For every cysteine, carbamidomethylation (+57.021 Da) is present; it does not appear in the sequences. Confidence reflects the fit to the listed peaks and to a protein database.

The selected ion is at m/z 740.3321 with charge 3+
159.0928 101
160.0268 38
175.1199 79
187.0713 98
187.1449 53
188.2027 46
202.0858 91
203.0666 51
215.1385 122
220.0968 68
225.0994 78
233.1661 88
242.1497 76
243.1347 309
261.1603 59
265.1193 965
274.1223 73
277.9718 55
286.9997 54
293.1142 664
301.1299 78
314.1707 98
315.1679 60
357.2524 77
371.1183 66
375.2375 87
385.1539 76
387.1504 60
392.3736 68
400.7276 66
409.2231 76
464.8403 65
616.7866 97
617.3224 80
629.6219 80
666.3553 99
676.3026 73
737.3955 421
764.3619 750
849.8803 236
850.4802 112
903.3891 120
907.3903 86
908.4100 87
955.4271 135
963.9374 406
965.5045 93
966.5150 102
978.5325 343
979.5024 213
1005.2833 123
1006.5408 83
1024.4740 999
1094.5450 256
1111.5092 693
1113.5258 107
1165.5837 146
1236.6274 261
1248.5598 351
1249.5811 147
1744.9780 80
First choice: YELDTWYHSPYPEEYAR [almost certain, 99%]
Mods: none
Molecular formula: C104H135N23O32
Cleavages seen: 9 of 16
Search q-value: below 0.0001
Protein: Histone acetyltransferase KAT7 (Kat7, Q5SVQ0)
Species: Mus musculus
Ions assigned:
m/z 1024.4740: y8
m/z 265.1193: a2
m/z 764.3619: y6
m/z 1111.5092: y9
m/z 293.1142: b2
m/z 963.9374: y15++
m/z 1248.5598: y10
m/z 243.1347: internal-EL
m/z 849.8803: y13++
m/z 955.4271: y15-NH3++
m/z 215.1385: internal-EL-CO
m/z 159.0928: immonium W
m/z 907.3903: y14++
m/z 175.1199: y1
m/z 301.1299: internal-YH
m/z 225.0994: internal-HS
m/z 409.2231: y3

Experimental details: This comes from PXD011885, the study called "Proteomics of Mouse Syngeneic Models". This one is from Mus musculus. Proteolysis: trypsin. Instrument: Q Exactive (fragmentation by HCD).